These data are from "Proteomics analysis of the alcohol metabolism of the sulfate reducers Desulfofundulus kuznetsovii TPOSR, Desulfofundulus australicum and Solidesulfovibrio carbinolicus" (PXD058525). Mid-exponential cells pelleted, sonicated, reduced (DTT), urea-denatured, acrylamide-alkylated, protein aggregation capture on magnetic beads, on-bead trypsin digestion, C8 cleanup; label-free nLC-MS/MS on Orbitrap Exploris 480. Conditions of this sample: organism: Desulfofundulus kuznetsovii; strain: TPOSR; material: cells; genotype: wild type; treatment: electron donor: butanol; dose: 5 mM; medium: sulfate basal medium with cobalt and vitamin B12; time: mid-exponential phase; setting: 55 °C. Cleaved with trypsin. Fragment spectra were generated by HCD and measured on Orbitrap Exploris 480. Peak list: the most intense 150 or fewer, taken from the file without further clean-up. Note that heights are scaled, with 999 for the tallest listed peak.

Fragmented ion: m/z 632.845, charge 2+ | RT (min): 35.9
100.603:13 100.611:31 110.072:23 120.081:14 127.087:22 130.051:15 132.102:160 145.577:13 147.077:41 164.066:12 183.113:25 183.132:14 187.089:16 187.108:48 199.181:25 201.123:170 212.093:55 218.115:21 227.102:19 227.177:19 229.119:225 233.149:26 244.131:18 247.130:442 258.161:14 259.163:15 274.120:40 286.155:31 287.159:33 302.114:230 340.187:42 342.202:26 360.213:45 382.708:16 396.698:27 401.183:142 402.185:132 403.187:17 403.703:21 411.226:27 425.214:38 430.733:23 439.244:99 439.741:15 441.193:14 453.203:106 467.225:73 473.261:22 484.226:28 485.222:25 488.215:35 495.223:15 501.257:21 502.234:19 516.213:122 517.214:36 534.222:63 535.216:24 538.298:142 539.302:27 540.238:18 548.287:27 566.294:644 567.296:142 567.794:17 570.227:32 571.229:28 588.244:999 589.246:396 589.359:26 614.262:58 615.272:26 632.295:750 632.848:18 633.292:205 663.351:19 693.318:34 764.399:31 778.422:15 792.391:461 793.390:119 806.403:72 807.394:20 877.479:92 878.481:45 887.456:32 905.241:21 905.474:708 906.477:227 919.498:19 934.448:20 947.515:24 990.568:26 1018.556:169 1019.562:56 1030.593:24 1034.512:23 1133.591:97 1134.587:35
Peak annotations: 905.474 -> b8+, 566.294 -> b5+, 792.391 -> b7+, 247.130 -> y2+, 906.477 -> b8+ 13C, 229.119 -> y2-H2O+, 1018.556 -> b9+, 132.102 -> y1+, 538.298 -> a5+, 567.296 -> b5+ 13C, 793.390 -> b7+ 13C, 1133.591 -> b10+, 877.479 -> a8+, 467.225 -> int SEHL, 1019.562 -> b9+ 13C, 187.108 -> b2+, 878.481 -> a8+ 13C, 360.213 -> y3+, 340.187 -> int LPE, 1134.587 -> b10+ 13C, 887.456 -> b8-H2O+, 764.399 -> a7+, 548.287 -> b5-H2O+, 396.698 -> b7++, 539.302 -> a5+ 13C, 342.202 -> y3-H2O+, 990.568 -> a9+, 199.181 -> int II-CO, 110.072 -> imm. H, 663.351 -> b6+, 227.177 -> int II, 227.102 -> int PE, 632.848 -> prec++
Peptide: VSEHLPEIIDL (99%)
Molecular formula: C57H93N13O19
Intensity explained: 47%
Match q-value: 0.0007
Protein: Cysteine--tRNA ligase (cysS, A0A1M6G3N2)
Residues: 113-123
Observed mass: 1263.675 Da